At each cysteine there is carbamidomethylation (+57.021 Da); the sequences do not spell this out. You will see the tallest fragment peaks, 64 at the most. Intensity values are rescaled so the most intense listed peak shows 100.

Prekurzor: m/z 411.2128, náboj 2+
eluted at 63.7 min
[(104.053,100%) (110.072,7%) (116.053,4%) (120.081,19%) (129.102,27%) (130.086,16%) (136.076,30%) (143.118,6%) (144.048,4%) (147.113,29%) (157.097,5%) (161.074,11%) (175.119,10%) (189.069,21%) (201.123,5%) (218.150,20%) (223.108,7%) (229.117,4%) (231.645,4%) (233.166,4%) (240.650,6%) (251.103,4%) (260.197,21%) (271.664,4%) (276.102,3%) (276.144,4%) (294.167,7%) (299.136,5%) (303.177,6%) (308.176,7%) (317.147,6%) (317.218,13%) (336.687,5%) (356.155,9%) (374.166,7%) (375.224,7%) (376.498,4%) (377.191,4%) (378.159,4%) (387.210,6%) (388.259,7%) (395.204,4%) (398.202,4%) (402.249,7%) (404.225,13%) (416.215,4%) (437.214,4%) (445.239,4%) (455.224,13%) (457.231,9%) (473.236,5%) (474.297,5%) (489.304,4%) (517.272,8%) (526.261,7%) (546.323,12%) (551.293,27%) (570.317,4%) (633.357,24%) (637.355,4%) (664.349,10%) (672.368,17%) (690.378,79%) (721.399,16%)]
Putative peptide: MGSGTAVAK [firm]
Chemical formula: C33H60N10O12S
Monoisotopic mass: 820.4113 Da
Mass error: -0.3 ppm
Matched intensity: 54%
Cleavages seen: 8 of 8
Stretches of unproven order: none
Fragment annotation: immonium M = 104.053, y8 = 690.378, y1 = 147.113, y1-H2O = 129.102, y7 = 633.357, b2 = 189.069, y2 = 218.150, y8-H2O = 672.368, y1-NH3 = 130.086, y3 = 317.218, y6 = 546.323, a2 = 161.074, y4 = 388.259, y7-H2O++ = 308.176, int. SGTA = 317.147, y2-NH3 = 201.123, y8-H2O++ = 336.687, y5 = 489.304, b3 = 276.102

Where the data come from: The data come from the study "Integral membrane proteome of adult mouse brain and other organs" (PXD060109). In terms of species, the sample is from Mus musculus. Recorded for this sample: genotype: wild type; material: skeletal muscle; extract: integral membrane fraction (carbonate-extracted); time: adult. Protein digestion was performed with trypsin.